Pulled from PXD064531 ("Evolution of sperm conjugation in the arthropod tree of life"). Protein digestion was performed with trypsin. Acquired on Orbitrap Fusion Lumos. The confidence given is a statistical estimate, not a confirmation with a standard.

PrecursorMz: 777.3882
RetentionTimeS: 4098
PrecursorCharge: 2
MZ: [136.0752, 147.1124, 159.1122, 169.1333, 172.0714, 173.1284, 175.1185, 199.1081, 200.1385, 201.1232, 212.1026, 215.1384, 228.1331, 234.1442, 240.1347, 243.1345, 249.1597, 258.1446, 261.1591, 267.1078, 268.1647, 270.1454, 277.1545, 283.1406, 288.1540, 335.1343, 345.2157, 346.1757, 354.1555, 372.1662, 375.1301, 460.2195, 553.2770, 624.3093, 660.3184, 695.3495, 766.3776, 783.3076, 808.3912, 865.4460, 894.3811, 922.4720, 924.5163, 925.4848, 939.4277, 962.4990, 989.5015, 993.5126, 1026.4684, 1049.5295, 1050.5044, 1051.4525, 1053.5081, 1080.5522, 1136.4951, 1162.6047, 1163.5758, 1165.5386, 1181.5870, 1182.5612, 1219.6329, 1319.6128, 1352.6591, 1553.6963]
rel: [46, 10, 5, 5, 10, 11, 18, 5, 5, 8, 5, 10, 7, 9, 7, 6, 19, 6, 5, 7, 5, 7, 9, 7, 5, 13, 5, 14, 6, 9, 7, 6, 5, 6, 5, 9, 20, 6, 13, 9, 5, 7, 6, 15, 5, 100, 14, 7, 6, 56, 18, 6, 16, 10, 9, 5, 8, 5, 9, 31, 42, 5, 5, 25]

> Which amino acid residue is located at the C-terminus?
R, that is, arginine.

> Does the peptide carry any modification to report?
No.

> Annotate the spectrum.
175.1185 [y1 +R]; 553.2770 [y4 +NYT]; 624.3093 [y5 +A]; 695.3495 [y6 +A]; 766.3776 [y7 +A]; 865.4460 [y8 +V]; 962.4990 [y9 +P]; 1049.5295 [y10 +S]; 1162.6047 [y11 +L]; 1219.6329 [y12 +G]; 172.0714 [b2 +NG]; 335.1343 [b3 +Y]; 375.1301 [b4-NH3]; 173.1284 [int. LS-CO]; 201.1232 [int. LS]; 240.1347 [int. GLS-H2O]; 258.1446 [int. GLS]; 268.1647 [int. PVA]; 136.0752 [Imm-Y]

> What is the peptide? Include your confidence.
NGYGLSPVAAANYTR
Probability correct: 99%

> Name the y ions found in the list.
y1, y4, y5, y6, y7, y8, y9, y10, y11 and y12.